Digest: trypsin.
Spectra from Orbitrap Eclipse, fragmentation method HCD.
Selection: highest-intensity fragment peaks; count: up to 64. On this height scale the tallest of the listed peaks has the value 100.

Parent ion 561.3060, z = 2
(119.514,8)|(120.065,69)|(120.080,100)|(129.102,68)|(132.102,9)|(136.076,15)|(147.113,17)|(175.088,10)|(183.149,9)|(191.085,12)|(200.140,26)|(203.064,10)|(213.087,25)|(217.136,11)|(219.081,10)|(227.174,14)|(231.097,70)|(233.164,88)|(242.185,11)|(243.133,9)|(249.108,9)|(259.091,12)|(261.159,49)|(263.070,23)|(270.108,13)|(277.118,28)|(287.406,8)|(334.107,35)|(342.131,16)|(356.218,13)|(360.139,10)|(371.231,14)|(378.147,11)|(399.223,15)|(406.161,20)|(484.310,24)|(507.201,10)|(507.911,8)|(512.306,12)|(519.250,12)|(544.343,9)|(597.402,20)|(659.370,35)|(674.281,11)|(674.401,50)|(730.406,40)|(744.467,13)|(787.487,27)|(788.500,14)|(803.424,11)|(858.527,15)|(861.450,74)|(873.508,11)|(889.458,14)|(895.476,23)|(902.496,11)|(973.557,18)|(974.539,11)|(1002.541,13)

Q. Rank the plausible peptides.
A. LKELIFEET
Estimated confidence: near certain
Other contenders: nothing close

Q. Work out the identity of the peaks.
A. 120.080 -> imm F; 231.097 -> y(2)-H2O; 120.065 -> y(1); 484.310 -> b(4); 406.161 -> internal FEE; 597.402 -> b(5); 371.231 -> b(3); 744.467 -> b(6); 1002.541 -> b(8); 356.218 -> internal ELI; 873.508 -> b(7); 378.147 -> y(3); 242.185 -> b(2); 360.139 -> y(3)-H2O; 507.201 -> y(4)-H2O; 249.108 -> y(2)